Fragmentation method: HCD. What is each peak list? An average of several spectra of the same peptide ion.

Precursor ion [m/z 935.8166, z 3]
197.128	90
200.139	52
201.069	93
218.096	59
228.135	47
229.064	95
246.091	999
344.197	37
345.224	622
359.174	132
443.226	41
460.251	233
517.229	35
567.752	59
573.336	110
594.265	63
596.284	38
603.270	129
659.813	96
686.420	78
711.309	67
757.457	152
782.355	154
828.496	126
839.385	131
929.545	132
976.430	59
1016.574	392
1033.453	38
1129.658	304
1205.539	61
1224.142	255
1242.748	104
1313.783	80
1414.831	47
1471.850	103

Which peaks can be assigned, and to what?
345.224	y3 +GLR
460.251	y4 +N[Deamidated]
573.336	y5 +L
686.420	y6 +I
757.457	y7 +A
828.496	y8 +A
929.545	y9 +T
1016.574	y10 +S
1129.658	y11 +I
1242.748	y12 +I
1313.783	y13 +A
1414.831	y14 +T
1471.850	y15 +G
1224.142	y23²⁺
246.091	b2 +MN
359.174	b3 +I
782.355	b14²⁺
443.226	y4-NH3
229.064	b2-NH3
218.096	a2
197.128	int PV
200.139	int NI-CO
228.135	int NI
344.197	int PVF
596.284	int PVFHD
711.309	int PVFHDD

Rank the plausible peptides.
#1 MNIPVFHDDQHGTAIISTAAILN[Deamidated]GLR | 0.99

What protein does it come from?
NADP-dependent malic enzyme (maeB, P76558), residues 154 to 179.